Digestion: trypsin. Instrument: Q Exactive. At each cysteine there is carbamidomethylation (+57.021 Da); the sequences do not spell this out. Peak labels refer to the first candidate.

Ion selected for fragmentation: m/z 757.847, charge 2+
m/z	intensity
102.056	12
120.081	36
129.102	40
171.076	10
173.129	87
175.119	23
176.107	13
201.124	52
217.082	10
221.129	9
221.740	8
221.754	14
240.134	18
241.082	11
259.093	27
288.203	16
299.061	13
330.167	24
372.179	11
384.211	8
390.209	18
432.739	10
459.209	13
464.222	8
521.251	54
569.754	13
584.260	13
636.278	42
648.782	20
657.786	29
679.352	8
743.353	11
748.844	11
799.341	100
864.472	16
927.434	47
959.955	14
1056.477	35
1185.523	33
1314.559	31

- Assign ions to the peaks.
  102.056 → imm. E
173.129 → a2
175.119 → y1
201.124 → b2
241.082 → internal EE-H2O
259.093 → internal EE
330.167 → b3
372.179 → internal LEE
390.209 → y4
459.209 → b4
464.222 → y8(2+)
521.251 → y5
584.260 → y10-H2O(2+)
636.278 → y6
648.782 → y11-H2O(2+)
657.786 → y11(2+)
748.844 → precursor-H2O(2+)
799.341 → y7
927.434 → y8
1056.477 → y9
1185.523 → y10
1314.559 → y11

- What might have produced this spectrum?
  SLEEEKYDMSGAR (99%)

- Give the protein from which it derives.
  Caspase-14 (CASP14, P31944), residues 6 to 18.

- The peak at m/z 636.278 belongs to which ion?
  m/z 636.278 is assigned as y6, that is, the last 6 residues (DMSGAR), charge 1+.